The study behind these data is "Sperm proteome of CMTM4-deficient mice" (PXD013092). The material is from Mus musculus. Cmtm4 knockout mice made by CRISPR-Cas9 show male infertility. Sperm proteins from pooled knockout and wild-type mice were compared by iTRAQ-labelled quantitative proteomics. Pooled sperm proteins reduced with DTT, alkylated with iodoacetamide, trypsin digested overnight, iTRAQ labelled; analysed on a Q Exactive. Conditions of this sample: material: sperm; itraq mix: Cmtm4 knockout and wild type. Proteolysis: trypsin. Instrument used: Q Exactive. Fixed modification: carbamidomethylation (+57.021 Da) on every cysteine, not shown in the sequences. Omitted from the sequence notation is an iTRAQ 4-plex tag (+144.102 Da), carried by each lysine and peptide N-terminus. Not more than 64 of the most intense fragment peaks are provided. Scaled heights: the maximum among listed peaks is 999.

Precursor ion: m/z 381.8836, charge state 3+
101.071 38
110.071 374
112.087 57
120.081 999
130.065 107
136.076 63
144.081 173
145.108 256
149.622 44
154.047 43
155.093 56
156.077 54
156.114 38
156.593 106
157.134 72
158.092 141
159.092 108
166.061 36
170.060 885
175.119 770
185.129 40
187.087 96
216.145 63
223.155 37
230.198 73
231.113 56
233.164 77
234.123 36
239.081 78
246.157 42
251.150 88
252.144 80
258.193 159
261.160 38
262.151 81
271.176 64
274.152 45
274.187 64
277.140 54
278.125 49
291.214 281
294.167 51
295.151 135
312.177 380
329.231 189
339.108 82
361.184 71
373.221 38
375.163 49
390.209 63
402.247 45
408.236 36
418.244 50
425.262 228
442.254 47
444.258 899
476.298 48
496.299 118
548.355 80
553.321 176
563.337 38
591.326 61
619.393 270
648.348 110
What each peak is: 110.07 -> imm. H, 112.09 -> imm. R-NH3, 120.08 -> imm. F, 145.11 -> cleaved tag, 156.59 -> y2++, 157.13 -> internal AL-CO, 158.09 -> y1-NH3, 175.12 -> y1, 185.13 -> internal AL, 223.16 -> internal LH-CO, 230.20 -> a1, 251.15 -> internal LH, 258.19 -> b1, 294.17 -> y2-H2O, 295.15 -> y2-NH3, 312.18 -> y2, 329.23 -> b2, 408.24 -> y3-NH3, 425.26 -> y3, 444.26 -> b3, 496.30 -> y4, 553.32 -> y5, 591.33 -> b4, 648.35 -> b5
Plausible peptides:
#1 LADFGALHR, 99%
Mods: only the fixed ones; Elemental formula: C49[13C]3H82N15[15N]O13; Monoisotopic mass: 1142.6318 Da; Error: -2.5 ppm; Share of listed intensity explained: 60%; Protein match: Threonine--tRNA ligase, mitochondrial (Tars2, Q3UQ84); Protein positions: 435-443; Organism: Mus musculus; Measured neutral mass: 1142.629 Da; Residues the ladder does not order: none